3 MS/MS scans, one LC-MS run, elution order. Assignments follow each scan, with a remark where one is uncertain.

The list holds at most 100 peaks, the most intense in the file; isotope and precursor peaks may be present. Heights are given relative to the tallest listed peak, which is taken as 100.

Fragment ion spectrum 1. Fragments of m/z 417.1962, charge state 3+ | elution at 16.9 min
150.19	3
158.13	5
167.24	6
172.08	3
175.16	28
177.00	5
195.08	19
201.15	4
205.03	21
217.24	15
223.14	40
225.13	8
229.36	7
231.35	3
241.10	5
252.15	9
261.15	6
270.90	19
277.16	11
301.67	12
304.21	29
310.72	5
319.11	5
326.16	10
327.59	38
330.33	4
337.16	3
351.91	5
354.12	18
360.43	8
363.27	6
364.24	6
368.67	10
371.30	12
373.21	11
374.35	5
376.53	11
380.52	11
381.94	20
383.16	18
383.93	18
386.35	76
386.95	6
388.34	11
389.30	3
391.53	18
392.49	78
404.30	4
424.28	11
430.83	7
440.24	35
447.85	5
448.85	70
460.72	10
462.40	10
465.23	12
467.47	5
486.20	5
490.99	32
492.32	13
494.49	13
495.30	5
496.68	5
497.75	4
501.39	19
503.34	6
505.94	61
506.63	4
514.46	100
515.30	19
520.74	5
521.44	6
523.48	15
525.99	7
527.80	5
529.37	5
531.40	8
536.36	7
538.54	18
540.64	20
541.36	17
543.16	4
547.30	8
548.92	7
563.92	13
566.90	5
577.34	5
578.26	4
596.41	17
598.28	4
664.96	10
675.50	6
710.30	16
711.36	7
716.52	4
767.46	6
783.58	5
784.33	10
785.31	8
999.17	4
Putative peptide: [+27.9949]-GHMLENHVER, 0.90
Precursor error: -0.1 ppm
Annotated peaks:
y1-NH3+ 158.13
y1+ 175.16
a2+ 195.08
b2-H2O+ 205.03
b2+ 223.14
y4++ 270.90
y2+ 304.21
a3+ 326.16
y5++ 327.59
b3+ 354.12
y6++ 392.49
b7++ 424.28
y7++ 448.85
y8++ 514.46
b9++ 538.54
b5+ 596.41
b6+ 710.30
b6+ 13C 711.36

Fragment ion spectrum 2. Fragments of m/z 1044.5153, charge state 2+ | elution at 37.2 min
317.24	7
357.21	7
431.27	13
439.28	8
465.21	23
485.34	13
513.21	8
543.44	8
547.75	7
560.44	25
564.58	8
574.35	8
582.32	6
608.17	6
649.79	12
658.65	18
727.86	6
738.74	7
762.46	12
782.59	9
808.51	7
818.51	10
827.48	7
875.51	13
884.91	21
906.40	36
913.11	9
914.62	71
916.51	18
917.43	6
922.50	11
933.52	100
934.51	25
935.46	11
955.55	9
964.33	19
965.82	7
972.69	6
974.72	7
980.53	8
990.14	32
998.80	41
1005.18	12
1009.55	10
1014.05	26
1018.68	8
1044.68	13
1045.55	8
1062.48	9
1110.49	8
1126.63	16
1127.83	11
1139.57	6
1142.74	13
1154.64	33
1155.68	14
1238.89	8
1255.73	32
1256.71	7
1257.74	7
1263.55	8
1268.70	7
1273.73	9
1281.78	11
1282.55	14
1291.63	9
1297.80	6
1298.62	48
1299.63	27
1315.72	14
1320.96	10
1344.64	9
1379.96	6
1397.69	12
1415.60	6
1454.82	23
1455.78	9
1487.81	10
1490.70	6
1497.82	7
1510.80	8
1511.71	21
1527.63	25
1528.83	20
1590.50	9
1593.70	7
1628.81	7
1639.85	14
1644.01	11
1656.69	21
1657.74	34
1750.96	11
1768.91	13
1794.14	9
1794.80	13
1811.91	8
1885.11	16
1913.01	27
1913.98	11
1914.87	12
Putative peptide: C[+57.0215]VPVC[+57.0215]GVPREPFEEKQR with an M+1 precursor, 0.99
Annotated peaks:
b3+ 357.21
y3+ 431.27
b4-NH3+ 439.28
y4-NH3+ 543.44
y4+ 560.44
y10++ 658.65
y6-H2O+ 818.51
y15++ 914.62
y7-NH3+ 916.51
y7-NH3+ 13C 917.43
y7+ 933.52
y7+ 13C 934.51
y16++ 964.33
y8+ 1062.48
a10+ 1126.63
b10+ 1154.64
b10+ 13C 1155.68
y10-H2O+ 1297.80
y10-NH3+ 1298.62
y10-NH3+ 13C 1299.63
y10+ 1315.72
y11-NH3+ 1397.69
y12-NH3+ 1454.82
y12-NH3+ 13C 1455.78
b13-NH3+ 1510.80
b13+ 1527.63
a14+ 1628.81
b14-NH3+ 1639.85
b14+ 1656.69
b16+ 1913.01
b16+ 13C 1913.98

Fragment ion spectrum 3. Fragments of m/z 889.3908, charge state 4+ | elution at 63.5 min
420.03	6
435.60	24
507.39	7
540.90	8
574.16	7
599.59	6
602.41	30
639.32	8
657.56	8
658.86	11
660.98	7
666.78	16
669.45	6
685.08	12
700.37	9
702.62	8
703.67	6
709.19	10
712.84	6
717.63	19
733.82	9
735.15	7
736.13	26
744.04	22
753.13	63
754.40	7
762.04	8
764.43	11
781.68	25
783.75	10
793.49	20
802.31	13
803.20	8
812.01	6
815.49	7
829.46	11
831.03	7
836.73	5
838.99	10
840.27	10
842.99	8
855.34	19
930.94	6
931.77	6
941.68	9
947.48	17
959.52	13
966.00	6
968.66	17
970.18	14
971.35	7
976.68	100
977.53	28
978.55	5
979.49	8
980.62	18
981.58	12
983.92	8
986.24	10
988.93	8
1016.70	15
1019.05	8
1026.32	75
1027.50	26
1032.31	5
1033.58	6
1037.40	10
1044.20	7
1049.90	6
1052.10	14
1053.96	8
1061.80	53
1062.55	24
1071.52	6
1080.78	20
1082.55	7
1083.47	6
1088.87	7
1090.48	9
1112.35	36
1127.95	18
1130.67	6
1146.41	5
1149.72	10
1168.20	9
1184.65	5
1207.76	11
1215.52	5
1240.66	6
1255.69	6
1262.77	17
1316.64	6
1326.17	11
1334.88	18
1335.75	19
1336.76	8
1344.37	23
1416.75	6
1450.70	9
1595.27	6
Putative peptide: QC[+57.0215]RPN[+0.9840]GMWDGETAVC[+57.0215]DNGAGHC[+57.0215]PNPGISLGAVR, 0.80; or Q[+0.9840]C[+57.0215]RPNGMWDGETAVC[+57.0215]DNGAGHC[+57.0215]PNPGISLGAVR, 0.15
Annotated peaks (top candidate):
y11++ 540.90
y6+ 602.41
b5-H2O+ 639.32
b11++ 666.78
b13++ 753.13
y8-H2O+ 754.40
b14++ 802.31
y17++ 838.99
y19++ 976.68
y20++ 1026.32
b19-H2O++ or b29+++ 1052.10
y21++ 1061.80
y11+ or b20-H2O++ 1080.78
y22++ 1112.35
b9+ 1146.41
y12+ 1240.66
y25++ 1262.77
y14-H2O+ 1416.75

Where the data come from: The origin of the sample is Homo sapiens. Sample details: material: blood plasma, immunodepleted of 14 abundant proteins. enzyme=trypsin. Fragmentation: CID; instrument: LTQ Orbitrap Elite. Fragment m/z values are accurate only to about 0.5.